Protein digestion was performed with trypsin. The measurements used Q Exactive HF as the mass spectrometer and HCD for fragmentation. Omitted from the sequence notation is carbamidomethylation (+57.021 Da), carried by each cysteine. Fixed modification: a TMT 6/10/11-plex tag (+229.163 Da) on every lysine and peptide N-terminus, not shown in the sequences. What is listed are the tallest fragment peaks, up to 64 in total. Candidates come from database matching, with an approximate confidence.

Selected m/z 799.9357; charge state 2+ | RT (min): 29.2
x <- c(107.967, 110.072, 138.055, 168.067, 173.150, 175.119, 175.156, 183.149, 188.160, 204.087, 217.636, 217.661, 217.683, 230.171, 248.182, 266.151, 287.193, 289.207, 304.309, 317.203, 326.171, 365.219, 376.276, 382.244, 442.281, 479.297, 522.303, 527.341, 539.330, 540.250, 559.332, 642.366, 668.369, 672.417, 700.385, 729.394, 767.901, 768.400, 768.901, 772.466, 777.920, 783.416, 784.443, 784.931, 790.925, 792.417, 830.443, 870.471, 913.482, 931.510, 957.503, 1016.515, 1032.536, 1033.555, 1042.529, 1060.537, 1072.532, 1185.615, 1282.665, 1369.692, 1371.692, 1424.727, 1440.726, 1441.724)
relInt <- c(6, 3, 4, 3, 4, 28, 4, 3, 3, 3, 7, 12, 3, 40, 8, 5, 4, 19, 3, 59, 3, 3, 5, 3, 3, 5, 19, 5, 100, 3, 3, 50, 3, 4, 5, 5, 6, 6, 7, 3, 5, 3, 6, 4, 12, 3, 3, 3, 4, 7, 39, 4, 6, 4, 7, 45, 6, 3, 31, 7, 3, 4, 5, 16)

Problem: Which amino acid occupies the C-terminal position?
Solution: Arginine, written R.

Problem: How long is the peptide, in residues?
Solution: 13 residues in total.

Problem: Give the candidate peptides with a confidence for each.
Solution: SPLDSTTEPPAVR [0.99]

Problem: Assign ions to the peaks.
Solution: y1 (175.119), y4 (442.281), y5 (539.330), y6 (668.369), y8 (870.471), y9 (957.503), y10 (1072.532), y11 (1185.615), y12 (1282.665), b1 (317.203), b3 (527.341), b4 (642.366), b5 (729.394), b6 (830.443), b7 (931.510), b8 (1060.537), b12 (1424.727), y5-NH3 (522.303), y6-NH3^2 (326.171), b7-H2O (913.482), b8-H2O (1042.529), a1 (289.207), a8 (1032.536), precursor-H2O^2 (790.925), PPA internal (266.151), PPAV internal (365.219), whole tag (230.171)

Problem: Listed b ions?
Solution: b1, b3, b4, b5, b6, b7, b8 and b12.

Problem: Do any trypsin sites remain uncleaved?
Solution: The peptide contains none.